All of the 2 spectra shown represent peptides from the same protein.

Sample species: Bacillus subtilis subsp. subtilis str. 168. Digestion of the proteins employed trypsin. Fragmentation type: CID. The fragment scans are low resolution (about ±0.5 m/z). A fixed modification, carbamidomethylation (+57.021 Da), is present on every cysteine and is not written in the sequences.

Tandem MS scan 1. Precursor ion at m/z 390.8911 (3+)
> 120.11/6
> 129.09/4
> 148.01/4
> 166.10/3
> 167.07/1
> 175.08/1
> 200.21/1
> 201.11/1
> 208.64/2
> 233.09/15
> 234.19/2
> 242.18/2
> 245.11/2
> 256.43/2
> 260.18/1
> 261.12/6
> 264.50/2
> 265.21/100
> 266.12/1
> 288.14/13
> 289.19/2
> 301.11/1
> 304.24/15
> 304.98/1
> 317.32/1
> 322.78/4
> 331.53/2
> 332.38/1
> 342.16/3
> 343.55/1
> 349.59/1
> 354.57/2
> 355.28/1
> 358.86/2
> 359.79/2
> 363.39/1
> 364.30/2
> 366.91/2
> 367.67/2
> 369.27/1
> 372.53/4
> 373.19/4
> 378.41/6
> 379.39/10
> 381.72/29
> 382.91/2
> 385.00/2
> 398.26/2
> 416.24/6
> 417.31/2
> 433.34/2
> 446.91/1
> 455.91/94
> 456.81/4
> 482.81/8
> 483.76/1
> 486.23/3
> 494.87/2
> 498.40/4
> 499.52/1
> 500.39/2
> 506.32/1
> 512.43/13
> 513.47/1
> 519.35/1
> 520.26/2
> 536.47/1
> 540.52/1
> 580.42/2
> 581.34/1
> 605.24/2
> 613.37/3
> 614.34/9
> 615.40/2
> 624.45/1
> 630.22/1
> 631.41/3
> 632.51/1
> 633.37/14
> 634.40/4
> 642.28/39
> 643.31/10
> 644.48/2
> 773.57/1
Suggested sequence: FLHEDLKIR (prob. 99%)
Matched peaks: {"233.09": "a2", "261.12": "b2", "265.21": "y4++", "288.14": "y2", "304.24": "y7+++", "322.78": "y5++", "385.00": "precursor-H2O+++", "416.24": "y3", "417.31": "y3 isotope", "455.91": "y7++", "512.43": "y8++", "642.28": "b5", "643.31": "b5 isotope"}

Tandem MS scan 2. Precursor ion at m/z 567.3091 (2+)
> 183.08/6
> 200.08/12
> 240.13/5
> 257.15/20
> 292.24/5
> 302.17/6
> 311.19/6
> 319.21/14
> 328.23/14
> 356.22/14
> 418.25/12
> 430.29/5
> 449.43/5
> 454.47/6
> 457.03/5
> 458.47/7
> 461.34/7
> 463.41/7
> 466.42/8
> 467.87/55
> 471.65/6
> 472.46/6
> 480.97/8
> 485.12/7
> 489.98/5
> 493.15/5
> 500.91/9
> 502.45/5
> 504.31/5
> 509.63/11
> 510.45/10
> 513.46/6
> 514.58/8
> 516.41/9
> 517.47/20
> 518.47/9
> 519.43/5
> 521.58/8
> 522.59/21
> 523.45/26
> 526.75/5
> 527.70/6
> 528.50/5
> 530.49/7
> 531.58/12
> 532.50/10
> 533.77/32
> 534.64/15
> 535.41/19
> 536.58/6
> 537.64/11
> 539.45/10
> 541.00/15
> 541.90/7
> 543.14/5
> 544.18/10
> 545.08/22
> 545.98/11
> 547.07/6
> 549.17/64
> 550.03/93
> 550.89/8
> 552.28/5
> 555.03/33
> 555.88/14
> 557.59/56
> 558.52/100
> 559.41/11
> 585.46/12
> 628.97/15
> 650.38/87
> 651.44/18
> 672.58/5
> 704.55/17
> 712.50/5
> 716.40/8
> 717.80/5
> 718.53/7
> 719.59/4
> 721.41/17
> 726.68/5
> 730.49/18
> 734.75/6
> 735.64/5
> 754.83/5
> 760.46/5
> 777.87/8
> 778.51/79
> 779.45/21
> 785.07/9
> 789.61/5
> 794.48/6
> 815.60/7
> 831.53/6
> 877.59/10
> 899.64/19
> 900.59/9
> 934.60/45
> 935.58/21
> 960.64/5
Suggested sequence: AQGVKTMVSGR (prob. 99%)
Matched peaks: {"183.08": "b2-NH3", "200.08": "b2", "240.13": "b3-NH3", "257.15": "b3", "302.17": "y3-NH3", "319.21": "y3", "328.23": "a4", "356.22": "b4", "418.25": "y4", "467.87": "y9++", "549.17": "y5", "558.52": "precursor-H2O++", "585.46": "b6", "650.38": "y6", "651.44": "y6 isotope", "716.40": "b7", "760.46": "y7-H2O", "778.51": "y7", "779.45": "y7 isotope", "815.60": "b8", "877.59": "y8", "934.60": "y9", "935.58": "y9 isotope"}

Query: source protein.
Small ribosomal subunit protein uS3 (rpsC, P21465).

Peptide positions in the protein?
FLHEDLKIR (31-39), AQGVKTMVSGR (145-155).

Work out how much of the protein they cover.
That is 20 of 218 residues, so 9%.